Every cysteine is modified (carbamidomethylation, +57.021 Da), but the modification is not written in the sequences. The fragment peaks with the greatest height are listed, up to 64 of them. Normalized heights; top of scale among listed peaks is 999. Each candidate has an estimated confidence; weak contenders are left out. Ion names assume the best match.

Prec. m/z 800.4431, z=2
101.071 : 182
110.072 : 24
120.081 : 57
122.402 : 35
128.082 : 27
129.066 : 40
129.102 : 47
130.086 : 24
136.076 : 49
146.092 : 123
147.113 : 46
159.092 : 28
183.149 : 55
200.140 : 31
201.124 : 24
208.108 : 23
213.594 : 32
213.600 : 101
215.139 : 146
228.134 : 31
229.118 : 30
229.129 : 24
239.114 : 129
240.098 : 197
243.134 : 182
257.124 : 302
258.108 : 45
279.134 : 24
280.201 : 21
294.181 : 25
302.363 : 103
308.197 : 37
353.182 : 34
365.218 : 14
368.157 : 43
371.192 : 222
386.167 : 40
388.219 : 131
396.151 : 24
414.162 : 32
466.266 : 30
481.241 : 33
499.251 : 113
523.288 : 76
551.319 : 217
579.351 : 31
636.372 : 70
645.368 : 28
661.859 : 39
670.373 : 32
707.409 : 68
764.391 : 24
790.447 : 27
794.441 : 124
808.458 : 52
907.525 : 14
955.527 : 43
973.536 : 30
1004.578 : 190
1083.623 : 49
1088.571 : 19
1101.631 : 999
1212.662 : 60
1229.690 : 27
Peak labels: 147.113: y1, 294.181: y2, 365.218: y3, 466.266: y4, 523.288: y5, 636.372: y6, 707.409: y7, 794.441: y8, 907.525: y9, 1004.578: y10, 1101.631: y11, 551.319: y11 2+, 1229.690: y12, 243.134: b2, 371.192: b3, 499.251: b4, 129.102: y1-H2O, 130.086: y1-NH3, 1083.623: y11-H2O, 1212.662: y12-NH3, 670.373: y13-H2O 2+, 353.182: b3-H2O, 481.241: b4-H2O, 215.139: a2, 201.124: int IS, 229.129: int QQ-CO, 240.098: int EQ-H2O, 257.124: int QQ, 258.108: int EQ, 308.197: int PPI, 368.157: int EQQ-H2O, 386.167: int EQQ, 579.351: int PPISAL, 101.071: imm Q, 120.081: imm F
Candidate: LEQQPPISALGTAFK
Conf.: almost certain, 99%
Modified residues: none | Calculated mass: 1598.8668 Da | Mass error: +3.0 ppm | Explained intensity: 74% | Cleavages seen: 13 of 14

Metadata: Species: Legionella pneumophila. Protein digestion was performed with trypsin. Peptides were fragmented with HCD and the spectra were recorded on Q Exactive.